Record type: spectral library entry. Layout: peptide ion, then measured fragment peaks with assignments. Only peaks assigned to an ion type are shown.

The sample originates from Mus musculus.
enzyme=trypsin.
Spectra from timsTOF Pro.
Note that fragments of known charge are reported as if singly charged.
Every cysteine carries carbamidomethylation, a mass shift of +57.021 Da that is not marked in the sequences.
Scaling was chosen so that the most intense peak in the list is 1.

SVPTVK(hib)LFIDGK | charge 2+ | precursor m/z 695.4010
1203.696,"1.00" (y10+)
1389.794,"0.09" (prec+)
906.525,"0.04" (y7+)
1106.642,"0.03" (y9+)
1185.685,"0.03" (y10-H2O+)
692.396,"0.03" (y6+)
1005.594,"0.02" (y8+)
579.313,"0.02" (y5+)
686.391,"0.01" (prec-H2O++)
Confidence in the match: very likely